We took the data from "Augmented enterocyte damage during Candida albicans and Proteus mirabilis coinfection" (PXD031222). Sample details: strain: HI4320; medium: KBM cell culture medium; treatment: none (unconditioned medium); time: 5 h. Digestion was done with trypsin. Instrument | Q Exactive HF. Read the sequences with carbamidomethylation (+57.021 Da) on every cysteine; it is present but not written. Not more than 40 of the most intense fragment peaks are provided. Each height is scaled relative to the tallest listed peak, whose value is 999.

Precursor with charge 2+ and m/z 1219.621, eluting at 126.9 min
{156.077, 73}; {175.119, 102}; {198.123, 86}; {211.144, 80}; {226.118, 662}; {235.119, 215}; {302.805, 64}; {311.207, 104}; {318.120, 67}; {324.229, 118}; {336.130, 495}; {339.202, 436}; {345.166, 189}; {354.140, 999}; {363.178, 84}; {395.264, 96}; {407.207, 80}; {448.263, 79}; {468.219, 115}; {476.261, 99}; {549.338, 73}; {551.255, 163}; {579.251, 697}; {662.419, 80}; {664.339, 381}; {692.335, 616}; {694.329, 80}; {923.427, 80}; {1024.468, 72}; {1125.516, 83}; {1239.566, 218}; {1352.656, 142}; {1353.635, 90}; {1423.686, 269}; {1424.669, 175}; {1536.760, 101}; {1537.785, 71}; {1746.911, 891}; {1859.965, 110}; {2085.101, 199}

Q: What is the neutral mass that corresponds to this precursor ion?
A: That works out to 2437.227 Da: (m/z − 1.00728) × 2.

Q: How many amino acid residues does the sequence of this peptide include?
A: Its length is 23 residues.

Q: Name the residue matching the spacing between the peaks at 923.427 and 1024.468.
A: The match is threonine (T): gap 101.041, residue mass 101.048.

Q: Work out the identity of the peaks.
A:
m/z 175.119: y1
m/z 198.123: internal PQ-CO
m/z 211.144: internal LP
m/z 226.118: internal PQ
m/z 235.119: internal HP
m/z 324.229: internal LPL
m/z 336.130: b3-H2O
m/z 339.202: internal PQL
m/z 354.140: b3
m/z 363.178: internal HPQ
m/z 395.264: internal PLIA
m/z 407.207: y3
m/z 476.261: internal HPQL
m/z 549.338: internal PQLPL
m/z 551.255: a5
m/z 579.251: b5
m/z 664.339: a6
m/z 692.335: b6
m/z 694.329: y6
m/z 923.427: y9
m/z 1024.468: y10
m/z 1125.516: y11
m/z 1239.566: y12
m/z 1352.656: y13
m/z 1423.686: y14
m/z 1536.760: y15
m/z 1746.911: y17
m/z 1859.965: y18
m/z 2085.101: y20

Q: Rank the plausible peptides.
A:
1. SEHPQLPLIAINTTAGTASEMTR 99%

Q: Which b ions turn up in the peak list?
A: b3, b5 and b6.